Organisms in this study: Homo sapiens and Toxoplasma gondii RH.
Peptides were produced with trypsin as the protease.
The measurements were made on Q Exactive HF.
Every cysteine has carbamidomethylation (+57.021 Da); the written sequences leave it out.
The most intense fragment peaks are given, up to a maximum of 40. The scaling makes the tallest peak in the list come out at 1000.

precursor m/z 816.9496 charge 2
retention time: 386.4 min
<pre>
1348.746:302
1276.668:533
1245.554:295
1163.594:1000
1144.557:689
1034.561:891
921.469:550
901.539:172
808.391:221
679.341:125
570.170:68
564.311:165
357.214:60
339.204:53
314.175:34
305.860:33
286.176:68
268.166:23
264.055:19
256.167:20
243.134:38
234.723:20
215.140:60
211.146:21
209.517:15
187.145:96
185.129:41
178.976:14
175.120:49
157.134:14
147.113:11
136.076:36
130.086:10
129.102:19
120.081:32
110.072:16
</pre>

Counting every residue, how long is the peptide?
Residues: 14.

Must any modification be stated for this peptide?
No, none.

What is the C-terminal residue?
Arginine, written R.

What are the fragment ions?
175.120  y1
564.311  y4
679.341  y5
808.391  y6
921.469  y7
1034.561  y8
1163.594  y9
1276.668  y10
215.140  b2
286.176  b3
357.214  b4
268.166  b3-H2O
339.204  b4-H2O
187.145  a2
157.134  int(LA-CO)
185.129  int(LA)
243.134  int(LE)
256.167  int(LAA)
120.081  immonium F

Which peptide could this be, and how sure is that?
TLAALELIEDFIER
Certainty: 99%

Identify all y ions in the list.
y1, y4, y5, y6, y7, y8, y9 and y10.